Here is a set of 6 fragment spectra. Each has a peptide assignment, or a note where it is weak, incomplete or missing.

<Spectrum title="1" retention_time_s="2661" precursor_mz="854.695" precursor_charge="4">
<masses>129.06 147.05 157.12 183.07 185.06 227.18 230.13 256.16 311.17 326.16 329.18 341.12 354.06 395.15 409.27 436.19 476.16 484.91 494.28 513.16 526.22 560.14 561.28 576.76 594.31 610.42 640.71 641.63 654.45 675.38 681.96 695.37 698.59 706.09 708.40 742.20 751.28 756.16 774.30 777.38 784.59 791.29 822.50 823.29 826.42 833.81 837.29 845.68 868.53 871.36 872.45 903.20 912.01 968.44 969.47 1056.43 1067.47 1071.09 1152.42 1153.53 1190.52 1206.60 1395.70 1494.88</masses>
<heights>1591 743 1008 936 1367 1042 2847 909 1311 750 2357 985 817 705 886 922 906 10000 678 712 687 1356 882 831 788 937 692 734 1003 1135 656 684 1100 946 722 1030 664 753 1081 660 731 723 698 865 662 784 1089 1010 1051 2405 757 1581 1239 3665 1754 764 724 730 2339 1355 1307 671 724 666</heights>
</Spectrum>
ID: TKVPEVTKPSLSQPTAASPIGSSPSPPVN[+0.9840]GGNNAK (0.75); else TKVPEVTKPSLSQPTAASPIGSSPSPPVNGGNN[+0.9840]AK (0.05); else TKVPEVTKPSLSQPTAASPIGSSPSPPVNGGN[+0.9840]NAK (0.05); else another sequence or form (0.15)
Identified fragments, taking the likeliest candidate:
129.06 → y1-H2O
147.05 → y1
230.13 → b2
311.17 → b3-H2O
329.18 → b3
409.27 → b4-NH3
436.19 → y9(2+)
484.91 → y10(2+)
560.14 → y6
576.76 → y12(2+)
654.45 → b6
675.38 → y7
698.59 → b13(2+)
774.30 → y8
868.53 → b17(2+)
871.36 → y9
872.45 → y9 isotope
903.20 → b18-H2O(2+) or y20-H2O(2+)
912.01 → b18(2+) or y20(2+)
968.44 → y10
969.47 → y10 isotope
1067.47 → b10
1152.42 → y12
1153.53 → y12 isotope
1395.70 → b13

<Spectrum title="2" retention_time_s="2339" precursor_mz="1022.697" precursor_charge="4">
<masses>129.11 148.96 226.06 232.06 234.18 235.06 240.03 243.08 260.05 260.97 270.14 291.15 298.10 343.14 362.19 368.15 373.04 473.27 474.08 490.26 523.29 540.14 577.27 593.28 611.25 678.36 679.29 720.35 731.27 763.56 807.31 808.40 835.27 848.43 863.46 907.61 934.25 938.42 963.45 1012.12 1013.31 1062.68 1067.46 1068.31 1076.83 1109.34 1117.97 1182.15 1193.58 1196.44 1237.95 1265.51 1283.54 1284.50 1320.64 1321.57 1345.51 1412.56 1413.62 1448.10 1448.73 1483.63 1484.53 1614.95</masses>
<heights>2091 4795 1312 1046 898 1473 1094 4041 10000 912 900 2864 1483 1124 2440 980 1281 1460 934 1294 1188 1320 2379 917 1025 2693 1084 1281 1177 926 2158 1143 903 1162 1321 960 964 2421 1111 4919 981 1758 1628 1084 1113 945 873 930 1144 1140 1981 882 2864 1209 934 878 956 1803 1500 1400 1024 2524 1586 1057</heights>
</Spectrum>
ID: MQVDQEEPHVEEQQQQTPAENKAESEEMETSQAGSK as its M+1 isotope (0.70); else another sequence or form (0.30)
Identified fragments:
129.11 → y1-H2O
232.06 → a2
234.18 → y2
243.08 → b2-NH3
260.05 → b2
291.15 → y3
362.19 → y4
473.27 → y5-NH3
490.26 → y5
577.27 → y6
678.36 → y7
679.29 → y7 isotope
731.27 → b6
807.31 → y8
808.40 → y8 isotope
863.46 → y16(2+)
938.42 → y9
963.45 → y18(2+)
1012.12 → y19(2+)
1062.68 → y20(2+)
1067.46 → y10
1068.31 → y10 isotope
1193.58 → b10
1196.44 → y11
1265.51 → y12-H2O
1283.54 → y12
1284.50 → y12 isotope
1412.56 → y13
1413.62 → y13 isotope
1448.10 → y26(2+)
1483.63 → y14
1484.53 → y14 isotope

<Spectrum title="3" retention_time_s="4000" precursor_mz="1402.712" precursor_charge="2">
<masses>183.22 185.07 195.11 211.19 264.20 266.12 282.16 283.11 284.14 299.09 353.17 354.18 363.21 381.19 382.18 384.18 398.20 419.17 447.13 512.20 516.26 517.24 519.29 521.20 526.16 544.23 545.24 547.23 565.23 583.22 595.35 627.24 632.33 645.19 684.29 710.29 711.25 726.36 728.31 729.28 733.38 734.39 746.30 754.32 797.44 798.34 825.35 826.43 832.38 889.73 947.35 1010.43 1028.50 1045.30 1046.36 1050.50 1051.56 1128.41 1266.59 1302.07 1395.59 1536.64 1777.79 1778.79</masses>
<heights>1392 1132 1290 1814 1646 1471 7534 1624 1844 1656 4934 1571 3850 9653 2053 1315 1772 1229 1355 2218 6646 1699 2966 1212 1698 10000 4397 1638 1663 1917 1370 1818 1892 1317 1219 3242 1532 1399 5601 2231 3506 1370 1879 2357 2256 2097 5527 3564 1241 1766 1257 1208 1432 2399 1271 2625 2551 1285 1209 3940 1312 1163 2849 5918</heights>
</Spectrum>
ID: TTPPSVYPLAPGSAAQTN[+0.9840]SMVTLGCLVK (0.80); else another sequence or form (0.20)
Identified fragments:
185.07 → b2-H2O
282.16 → b3-H2O
519.29 → y5
565.23 → b6-H2O
583.22 → b6
632.33 → y6
728.31 → b7-H2O
729.28 → b7-H2O isotope
733.38 → y7
734.39 → y7 isotope
746.30 → b7
825.35 → b8-H2O
826.43 → b8-H2O isotope
832.38 → y8
889.73 → y18(2+)
1050.50 → y10
1266.59 → y12
1302.07 → y26(2+)
1536.64 → y15
1777.79 → y18

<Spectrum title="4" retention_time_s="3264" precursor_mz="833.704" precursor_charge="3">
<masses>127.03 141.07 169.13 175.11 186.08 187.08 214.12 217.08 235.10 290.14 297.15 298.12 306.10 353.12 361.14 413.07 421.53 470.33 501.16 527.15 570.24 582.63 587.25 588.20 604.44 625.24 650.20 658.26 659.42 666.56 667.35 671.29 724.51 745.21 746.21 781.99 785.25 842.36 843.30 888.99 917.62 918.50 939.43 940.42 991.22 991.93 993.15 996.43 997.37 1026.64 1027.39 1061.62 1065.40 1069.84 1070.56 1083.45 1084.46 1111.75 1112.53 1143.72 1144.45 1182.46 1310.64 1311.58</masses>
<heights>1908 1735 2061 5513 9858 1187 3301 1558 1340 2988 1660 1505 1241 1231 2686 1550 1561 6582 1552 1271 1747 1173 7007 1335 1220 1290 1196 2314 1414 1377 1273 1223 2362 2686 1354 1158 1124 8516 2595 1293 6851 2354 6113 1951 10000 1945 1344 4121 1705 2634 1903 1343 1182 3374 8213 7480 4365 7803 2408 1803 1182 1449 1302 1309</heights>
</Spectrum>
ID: NVM[+15.9949]SAFGLTDDQVSGPPSAPAEDR and a sodium ion in place of a proton (+21.982 Da), position not fixed by the fragments (0.90)
Identified fragments:
175.11 → y1
186.08 → a2
214.12 → b2
290.14 → y2
361.14 → b3
470.33 → y9(2+)
501.16 → b5-H2O
570.24 → y5-NH3
587.25 → y5
588.20 → y5 isotope
650.20 → b12-H2O(2+)
658.26 → y6
724.51 → y14(2+)
745.21 → y7
746.21 → y7 isotope
781.99 → y15(2+)
842.36 → y8
843.30 → y8 isotope
888.99 → y17(2+)
917.62 → y18(2+)
939.43 → y9
940.42 → y9 isotope
991.22 → y19(2+)
996.43 → y10
997.37 → y10 isotope
1026.64 → y20(2+)
1069.84 → y21(2+)
1083.45 → y11
1084.46 → y11 isotope
1143.72 → y22(2+)
1182.46 → y12
1310.64 → y13
1311.58 → y13 isotope

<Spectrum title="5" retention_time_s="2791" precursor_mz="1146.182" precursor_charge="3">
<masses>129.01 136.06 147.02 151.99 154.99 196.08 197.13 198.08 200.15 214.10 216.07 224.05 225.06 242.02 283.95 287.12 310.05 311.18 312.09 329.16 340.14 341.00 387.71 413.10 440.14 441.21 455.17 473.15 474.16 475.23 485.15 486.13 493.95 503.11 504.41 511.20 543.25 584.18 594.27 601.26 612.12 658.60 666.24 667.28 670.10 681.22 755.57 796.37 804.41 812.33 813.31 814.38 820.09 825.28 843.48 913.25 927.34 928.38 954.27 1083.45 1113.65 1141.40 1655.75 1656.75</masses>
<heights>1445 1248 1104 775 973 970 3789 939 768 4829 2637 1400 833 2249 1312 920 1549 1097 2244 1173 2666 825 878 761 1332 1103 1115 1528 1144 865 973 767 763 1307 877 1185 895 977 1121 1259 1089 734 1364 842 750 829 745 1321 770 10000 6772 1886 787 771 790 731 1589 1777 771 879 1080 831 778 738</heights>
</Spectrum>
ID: QLSQ[+0.9840]ATAAATNHTTDNGVGPEEESVDPNQYYK (0.25); else QLSQATAAATNHTTDNGVGPEEESVDPN[+0.9840]QYYK (0.25); else QLSQATAAATNHTTDN[+0.9840]GVGPEEESVDPNQYYK (0.20); else another sequence or form (0.30)
Identified fragments, taking the likeliest candidate:
129.01 → y1-H2O
136.06 → immonium Y
147.02 → y1
214.10 → a2
224.05 → b2-H2O
242.02 → b2
310.05 → y2
312.09 → b3-NH3
329.16 → b3
440.14 → b4-H2O
455.17 → y3-H2O
473.15 → y3
511.20 → b5-H2O
584.18 → y4-NH3
601.26 → y4
812.33 → y6
813.31 → y6 isotope
825.28 → b9-H2O
843.48 → b9
927.34 → y7

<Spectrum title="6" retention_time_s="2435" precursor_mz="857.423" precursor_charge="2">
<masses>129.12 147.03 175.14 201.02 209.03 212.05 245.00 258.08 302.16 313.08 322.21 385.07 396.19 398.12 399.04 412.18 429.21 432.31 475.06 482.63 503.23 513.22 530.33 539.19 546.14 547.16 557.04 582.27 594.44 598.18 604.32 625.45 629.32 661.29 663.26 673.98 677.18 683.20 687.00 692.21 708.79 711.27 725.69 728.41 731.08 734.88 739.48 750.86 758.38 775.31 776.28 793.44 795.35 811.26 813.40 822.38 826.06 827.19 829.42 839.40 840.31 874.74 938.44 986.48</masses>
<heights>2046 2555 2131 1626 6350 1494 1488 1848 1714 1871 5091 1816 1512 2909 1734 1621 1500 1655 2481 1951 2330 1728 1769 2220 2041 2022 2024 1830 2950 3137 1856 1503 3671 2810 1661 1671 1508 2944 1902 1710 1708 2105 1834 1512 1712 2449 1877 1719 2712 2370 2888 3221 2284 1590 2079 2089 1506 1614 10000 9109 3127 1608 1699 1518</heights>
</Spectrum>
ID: AHLM[+15.9949]EIQVN[+0.9840]GGTVAEK (0.95)
Formula: C72H120N20O26S
Theoretical neutral mass: 1712.8403 Da
Identified fragments:
147.03 → y1
209.03 → b2
258.08 → y2-H2O
322.21 → b3
429.21 → y4-NH3 or y9-H2O(2+)
598.18 → b5
604.32 → y6
661.29 → y7
683.20 → a6
711.27 → b6
776.28 → y8
811.26 → a7
822.38 → b7-NH3 or y15(2+)
839.40 → b7
840.31 → b7 isotope
938.44 → b8

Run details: Species sampled: Homo sapiens. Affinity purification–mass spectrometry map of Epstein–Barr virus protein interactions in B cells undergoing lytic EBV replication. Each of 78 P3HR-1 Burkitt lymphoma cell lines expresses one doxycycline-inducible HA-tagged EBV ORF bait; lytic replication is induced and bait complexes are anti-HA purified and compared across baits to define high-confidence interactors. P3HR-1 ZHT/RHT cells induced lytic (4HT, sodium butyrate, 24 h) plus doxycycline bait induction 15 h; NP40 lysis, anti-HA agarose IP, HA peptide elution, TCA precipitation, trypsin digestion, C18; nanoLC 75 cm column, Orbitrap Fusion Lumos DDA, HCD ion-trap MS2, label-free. The proteins were cleaved with trypsin. Data were collected with HCD fragmentation on Orbitrap Fusion Lumos. MS2 resolution: low (0.5 m/z tolerance).